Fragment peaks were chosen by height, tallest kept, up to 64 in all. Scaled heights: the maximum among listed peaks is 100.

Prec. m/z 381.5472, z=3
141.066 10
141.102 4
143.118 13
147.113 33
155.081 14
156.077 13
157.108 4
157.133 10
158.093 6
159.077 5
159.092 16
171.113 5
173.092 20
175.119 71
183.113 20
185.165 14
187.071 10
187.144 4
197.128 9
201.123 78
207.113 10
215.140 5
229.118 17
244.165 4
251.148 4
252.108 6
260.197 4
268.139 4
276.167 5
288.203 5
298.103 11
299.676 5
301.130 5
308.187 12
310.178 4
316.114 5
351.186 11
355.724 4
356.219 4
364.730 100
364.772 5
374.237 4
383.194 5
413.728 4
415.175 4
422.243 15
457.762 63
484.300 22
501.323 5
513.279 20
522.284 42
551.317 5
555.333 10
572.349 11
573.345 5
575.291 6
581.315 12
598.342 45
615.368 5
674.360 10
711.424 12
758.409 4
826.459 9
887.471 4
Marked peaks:
ion	m/z
y1	175.119
y4	501.323
y5	615.368
y5^2+	308.187
y6^2+	364.730
y7^2+	422.243
y8^2+	457.762
y9^2+	522.284
b2	229.118
y1-H2O	157.108
y1-NH3	158.093
y4-NH3	484.300
y5-NH3	598.342
y5-NH3^2+	299.676
y6-NH3	711.424
y6-NH3^2+	356.219
y7-NH3	826.459
y7-NH3^2+	413.728
y9-H2O^2+	513.279
a2	201.123
internal GL-CO	143.118
internal AD-CO	159.077
internal GL	171.113
internal AD	187.071
internal EAD-H2O	298.103
internal EAD	316.114
Peptide: VEADINGLRR
How sure: 99%
Modified residues: none; Chemical formula: C47H83N17O16; Calculated mass: 1141.6204 Da; Share of listed intensity explained: 65%; Cleavages seen: 7 of 9; Observed mass: 1141.620 Da; Cleavage: one end was not made by the enzyme; Order not shown by the fragments: G7-R9

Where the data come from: The biological material was derived from Equus caballus. Cleavage enzyme: trypsin. Dissociation method: HCD.